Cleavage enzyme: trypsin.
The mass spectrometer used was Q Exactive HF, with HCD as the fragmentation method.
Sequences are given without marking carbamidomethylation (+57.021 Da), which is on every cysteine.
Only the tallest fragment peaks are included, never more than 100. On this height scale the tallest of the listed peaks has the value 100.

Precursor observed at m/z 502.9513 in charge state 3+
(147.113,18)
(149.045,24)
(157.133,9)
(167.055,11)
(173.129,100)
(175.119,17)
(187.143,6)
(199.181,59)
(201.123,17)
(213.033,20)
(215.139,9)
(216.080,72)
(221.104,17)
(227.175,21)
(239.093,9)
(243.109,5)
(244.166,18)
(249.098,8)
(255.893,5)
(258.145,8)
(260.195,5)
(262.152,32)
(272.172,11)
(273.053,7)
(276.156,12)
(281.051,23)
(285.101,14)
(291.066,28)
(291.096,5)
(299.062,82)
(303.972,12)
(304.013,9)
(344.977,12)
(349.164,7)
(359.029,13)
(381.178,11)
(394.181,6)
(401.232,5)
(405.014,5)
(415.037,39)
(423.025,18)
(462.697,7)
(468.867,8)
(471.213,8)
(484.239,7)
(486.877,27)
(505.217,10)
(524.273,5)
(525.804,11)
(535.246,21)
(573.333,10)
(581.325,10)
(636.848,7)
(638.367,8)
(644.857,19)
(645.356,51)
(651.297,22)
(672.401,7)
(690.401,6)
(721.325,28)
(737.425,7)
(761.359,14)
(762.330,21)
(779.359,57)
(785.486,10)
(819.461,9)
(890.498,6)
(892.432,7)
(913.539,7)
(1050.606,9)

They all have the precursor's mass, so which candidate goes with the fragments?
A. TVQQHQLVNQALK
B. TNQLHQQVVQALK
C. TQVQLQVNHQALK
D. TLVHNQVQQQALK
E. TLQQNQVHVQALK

A, i.e. TVQQHQLVNQALK. Matches among the b and y ions: 9 for A, 6 for B, 4 for C, 3 for D and 3 for E.

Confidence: almost certain
Annotation: 147.113 -> y1 | 260.195 -> y2 | 573.333 -> y5 | 672.401 -> y6 | 785.486 -> y7 | 913.539 -> y8 | 1050.606 -> y9 | 525.804 -> y9^2 | 201.123 -> b2 | 581.325 -> y10-NH3^2 | 645.356 -> y11-NH3^2 | 173.129 -> a2 | 394.181 -> int(QQH)